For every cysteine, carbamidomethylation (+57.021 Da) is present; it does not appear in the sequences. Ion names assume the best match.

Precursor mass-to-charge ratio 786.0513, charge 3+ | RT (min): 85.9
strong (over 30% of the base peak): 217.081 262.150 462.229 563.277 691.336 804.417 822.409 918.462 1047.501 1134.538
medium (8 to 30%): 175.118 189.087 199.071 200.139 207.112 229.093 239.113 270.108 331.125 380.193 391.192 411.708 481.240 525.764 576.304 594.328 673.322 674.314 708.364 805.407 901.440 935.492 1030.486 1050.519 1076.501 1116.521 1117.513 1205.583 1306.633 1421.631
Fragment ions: 175.118: y1 | 262.150: y2 | 391.192: y3 | 462.229: y4 | 380.193: b3 | 481.240: b4 | 594.328: b5 | 708.364: b6 | 822.409: b7 | 411.708: b7(2+) | 935.492: b8 | 1050.519: b9 | 525.764: b9(2+) | 691.336: b6-NH3 | 918.462: b8-NH3 | 189.087: TS internal | 199.071: ES-H2O internal | 217.081: ES internal | 229.093: NN internal | 239.113: HT internal
Best candidate: LEHTINNLDNVVENTTSAESR
Match confidence: 0.98
PTMs: none
Molecular formula: C96H158N30O39
Calculated mass: 2355.1302 Da
Explained intensity: 54%
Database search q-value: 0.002

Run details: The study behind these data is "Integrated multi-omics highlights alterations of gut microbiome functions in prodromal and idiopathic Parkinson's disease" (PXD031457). Sample conditions: organism: human gut metagenome; material: feces; clinical group: idiopathic REM sleep behaviour disorder. The proteins had been digested by trypsin. Instrument: Q Exactive HF.